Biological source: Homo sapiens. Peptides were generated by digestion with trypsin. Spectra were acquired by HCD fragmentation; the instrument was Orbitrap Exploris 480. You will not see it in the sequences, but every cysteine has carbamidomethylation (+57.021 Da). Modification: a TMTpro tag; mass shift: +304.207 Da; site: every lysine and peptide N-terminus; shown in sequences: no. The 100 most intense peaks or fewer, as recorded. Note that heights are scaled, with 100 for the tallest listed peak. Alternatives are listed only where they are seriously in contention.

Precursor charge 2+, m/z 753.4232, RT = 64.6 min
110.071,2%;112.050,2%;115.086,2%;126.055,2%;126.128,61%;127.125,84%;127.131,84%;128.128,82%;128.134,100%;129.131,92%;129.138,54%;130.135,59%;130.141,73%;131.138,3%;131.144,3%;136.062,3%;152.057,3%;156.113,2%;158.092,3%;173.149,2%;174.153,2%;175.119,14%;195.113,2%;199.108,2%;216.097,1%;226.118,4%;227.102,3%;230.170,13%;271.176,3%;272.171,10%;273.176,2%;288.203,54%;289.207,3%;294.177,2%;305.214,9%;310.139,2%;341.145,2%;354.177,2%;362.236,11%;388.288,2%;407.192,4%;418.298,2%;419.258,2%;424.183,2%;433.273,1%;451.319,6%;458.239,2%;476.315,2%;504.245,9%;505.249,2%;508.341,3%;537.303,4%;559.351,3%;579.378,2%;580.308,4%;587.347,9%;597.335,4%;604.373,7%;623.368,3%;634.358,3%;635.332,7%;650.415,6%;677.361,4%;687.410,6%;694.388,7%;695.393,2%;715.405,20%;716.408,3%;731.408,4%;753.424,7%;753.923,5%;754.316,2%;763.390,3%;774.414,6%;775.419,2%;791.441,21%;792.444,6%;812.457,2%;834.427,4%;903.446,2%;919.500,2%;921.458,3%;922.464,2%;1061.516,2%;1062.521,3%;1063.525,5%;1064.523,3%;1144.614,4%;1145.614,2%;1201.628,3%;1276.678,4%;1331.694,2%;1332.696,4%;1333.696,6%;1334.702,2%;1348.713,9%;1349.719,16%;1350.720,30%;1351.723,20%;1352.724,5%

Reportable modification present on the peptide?
No, none to report.

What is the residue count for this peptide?
11 residues long.

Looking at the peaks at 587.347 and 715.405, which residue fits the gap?
The spacing of 128.058 matches glutamine (Q), whose residue mass is 128.059.

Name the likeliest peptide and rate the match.
GPQQPPPPDLR [0.99]

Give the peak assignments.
{"126.128": "tag reporter", "127.125": "tag reporter", "127.131": "tag reporter", "128.128": "tag reporter", "128.134": "tag reporter", "129.131": "tag reporter", "129.138": "tag reporter", "130.135": "tag reporter", "130.141": "tag reporter", "131.138": "tag reporter", "131.144": "tag reporter", "158.092": "y1-17", "175.119": "y1", "271.176": "y2-17", "288.203": "y2", "289.207": "y2 iso1", "305.214": "cleaved tag", "310.139": "internal-PPD", "354.177": "internal-PQQ", "362.236": "b1", "407.192": "internal-PPPD", "504.245": "internal-PPPPD", "505.249": "internal-PPPPD iso1", "559.351": "a3", "580.308": "y5-17", "587.347": "b3", "597.335": "y5", "677.361": "y6-17", "687.410": "a4", "694.388": "y6", "695.393": "y6 iso1", "715.405": "b4", "716.408": "b4 iso1", "753.424": "precursor(2+)", "753.923": "precursor(2+) iso1", "774.414": "y7-17", "775.419": "y7-17 iso1", "791.441": "y7", "792.444": "y7 iso1", "812.457": "b5", "919.500": "y8", "1144.614": "y10", "1145.614": "y10 iso1"}

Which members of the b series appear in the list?
b1, b3, b4 and b5.